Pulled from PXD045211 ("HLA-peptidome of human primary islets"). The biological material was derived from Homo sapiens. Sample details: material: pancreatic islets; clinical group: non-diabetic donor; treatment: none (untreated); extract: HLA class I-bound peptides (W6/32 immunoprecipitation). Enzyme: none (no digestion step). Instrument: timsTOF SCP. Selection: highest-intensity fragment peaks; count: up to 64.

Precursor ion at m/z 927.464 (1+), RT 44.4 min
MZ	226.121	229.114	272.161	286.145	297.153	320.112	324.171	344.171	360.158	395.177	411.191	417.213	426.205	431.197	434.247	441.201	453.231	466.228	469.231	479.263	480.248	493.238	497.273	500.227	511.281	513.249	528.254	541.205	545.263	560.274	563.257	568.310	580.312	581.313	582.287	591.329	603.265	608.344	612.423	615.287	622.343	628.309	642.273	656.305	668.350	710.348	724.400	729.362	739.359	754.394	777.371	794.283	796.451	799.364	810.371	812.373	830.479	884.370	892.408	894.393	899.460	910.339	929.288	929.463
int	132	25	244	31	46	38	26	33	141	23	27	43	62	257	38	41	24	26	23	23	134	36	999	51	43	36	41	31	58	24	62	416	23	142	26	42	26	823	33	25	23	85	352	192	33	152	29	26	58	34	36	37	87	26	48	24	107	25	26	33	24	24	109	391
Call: DLMAPQPGV
ID confidence: secure
Formula: C40H66N10O13S | Calculated monoisotopic mass: 926.4532 Da | Intensity explained: 41% | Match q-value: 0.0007 | Measured neutral mass: 926.457 Da | Order not fixed by the main ion series: D1-L2, P7-G8
Interpreted peaks: b2 = 229.114, y3 = 272.161, internal APQ = 297.153, b3 = 360.158, b4 = 431.197, y5-NH3 = 480.248, y5 = 497.273, b5 = 528.254, y6 = 568.310, a6 = 628.309, b6 = 656.305, b8 = 810.371